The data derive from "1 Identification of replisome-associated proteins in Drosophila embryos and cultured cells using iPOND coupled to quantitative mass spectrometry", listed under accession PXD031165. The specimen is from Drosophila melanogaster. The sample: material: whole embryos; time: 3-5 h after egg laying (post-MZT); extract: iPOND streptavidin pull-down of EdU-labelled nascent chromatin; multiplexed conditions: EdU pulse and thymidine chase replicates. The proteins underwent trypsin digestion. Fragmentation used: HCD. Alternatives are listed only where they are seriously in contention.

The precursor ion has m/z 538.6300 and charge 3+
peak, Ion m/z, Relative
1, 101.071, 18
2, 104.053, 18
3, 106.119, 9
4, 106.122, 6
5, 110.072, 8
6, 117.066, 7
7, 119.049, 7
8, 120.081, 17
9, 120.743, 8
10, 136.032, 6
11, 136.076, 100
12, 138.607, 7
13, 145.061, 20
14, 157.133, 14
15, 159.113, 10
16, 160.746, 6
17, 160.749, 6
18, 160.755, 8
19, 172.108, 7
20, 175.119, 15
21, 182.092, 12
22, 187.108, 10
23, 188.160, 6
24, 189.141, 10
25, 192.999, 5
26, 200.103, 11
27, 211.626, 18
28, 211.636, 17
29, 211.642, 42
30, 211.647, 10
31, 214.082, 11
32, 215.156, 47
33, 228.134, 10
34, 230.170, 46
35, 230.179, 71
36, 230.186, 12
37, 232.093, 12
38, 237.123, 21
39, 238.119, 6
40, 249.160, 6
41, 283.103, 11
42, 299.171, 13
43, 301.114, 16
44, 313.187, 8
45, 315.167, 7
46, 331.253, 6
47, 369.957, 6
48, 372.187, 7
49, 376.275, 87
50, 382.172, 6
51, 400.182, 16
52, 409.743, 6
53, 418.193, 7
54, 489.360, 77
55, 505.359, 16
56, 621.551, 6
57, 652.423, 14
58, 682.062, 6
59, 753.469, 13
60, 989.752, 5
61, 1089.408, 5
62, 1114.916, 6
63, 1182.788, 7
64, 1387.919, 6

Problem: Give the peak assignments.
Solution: 136.076: imm Y; 376.275: y1; 489.360: y2; 230.170: intact tag; 145.061: b2; 104.053: imm M; 101.071: imm Q; 301.114: b4-18; 400.182: b5-18; 652.423: y3; 299.171: internal VQA; 753.469: y4; 232.093: b3; 214.082: b3-18; 313.187: internal QAI; 315.167: internal SVQ; 418.193: b5; 117.066: a2

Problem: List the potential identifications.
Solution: SGSSVQAIMTYLK(tmt), confident, 99%

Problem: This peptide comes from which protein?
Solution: CG3509 protein (CG3509, A0APA7), residues 117 to 129 (shared; other genes: 1).